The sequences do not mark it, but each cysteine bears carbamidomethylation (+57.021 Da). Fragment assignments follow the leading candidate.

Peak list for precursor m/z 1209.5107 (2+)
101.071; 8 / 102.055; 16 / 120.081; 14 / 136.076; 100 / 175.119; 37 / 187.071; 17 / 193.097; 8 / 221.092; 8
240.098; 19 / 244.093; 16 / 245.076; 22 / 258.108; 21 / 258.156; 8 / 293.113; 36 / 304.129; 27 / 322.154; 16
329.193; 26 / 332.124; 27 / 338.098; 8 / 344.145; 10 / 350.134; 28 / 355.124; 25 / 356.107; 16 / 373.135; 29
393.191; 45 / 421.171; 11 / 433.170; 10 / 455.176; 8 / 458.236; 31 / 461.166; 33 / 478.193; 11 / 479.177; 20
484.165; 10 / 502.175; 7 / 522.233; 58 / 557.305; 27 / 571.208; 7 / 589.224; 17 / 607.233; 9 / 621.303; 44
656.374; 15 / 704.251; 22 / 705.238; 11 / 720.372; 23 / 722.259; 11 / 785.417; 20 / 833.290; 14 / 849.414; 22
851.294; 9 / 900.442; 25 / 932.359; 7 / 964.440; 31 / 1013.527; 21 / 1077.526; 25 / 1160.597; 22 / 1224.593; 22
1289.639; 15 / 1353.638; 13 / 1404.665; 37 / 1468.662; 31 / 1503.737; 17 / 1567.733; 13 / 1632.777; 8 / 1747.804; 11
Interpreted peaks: imm. Q at 101.071; a1 at 102.055; imm. F at 120.081; imm. Y at 136.076; y1 at 175.119; b2 at 187.071; GY-CO internal at 193.097; GY internal at 221.092; EQ-H2O internal at 240.098; QD internal at 244.093; DE internal at 245.076; EQ internal at 258.108; y2-CH4SO at 258.156; YE internal at 293.113; y2 at 322.154; y3-CH4SO at 329.193; b3-H2O at 332.124; DEV internal at 344.145; b3 at 350.134; EQD-H2O internal at 355.124; EQD internal at 373.135; y3 at 393.191; YEQ internal at 421.171; y4-CH4SO at 458.236; b4-H2O at 461.166; GYEQ internal at 478.193; b4 at 479.177; EQDE internal at 502.175; y4 at 522.233; y5-CH4SO at 557.305; b5-H2O at 589.224; b5 at 607.233; y5 at 621.303; y6-CH4SO at 656.374; b6-H2O at 704.251; b6-NH3 at 705.238; y6 at 720.372; b6 at 722.259; y7-CH4SO at 785.417; b7-H2O at 833.290; y7 at 849.414; y8-CH4SO at 900.442; b8-H2O at 932.359; y8 at 964.440; y9-CH4SO at 1013.527; y9 at 1077.526; y10-CH4SO at 1160.597; y10 at 1224.593; y11-CH4SO at 1289.639; y11 at 1353.638; y12-CH4SO at 1404.665; y12 at 1468.662; y13-CH4SO at 1503.737; y13 at 1567.733; y14-CH4SO at 1632.777; y15-CH4SO at 1747.804
Candidates, best first:
- EGYEQDEVDEFLDEVVEAM(+15.99)R - secure, 99%
PTMs: oxidation on M19; Elemental formula: C102H152N24O42S; Calculated mass: 2417.0217 Da; Bond coverage: 18 of 19; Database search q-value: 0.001; Residues whose order the peaks leave open: E1-G2

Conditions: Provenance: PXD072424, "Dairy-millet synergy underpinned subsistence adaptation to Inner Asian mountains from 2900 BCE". Experimental condition: organism: Homo sapiens; material: dental calculus; extract: EDTA demineralization, FASP tryptic digest. Protease: trypsin. Acquisition instrument: Q Exactive HF.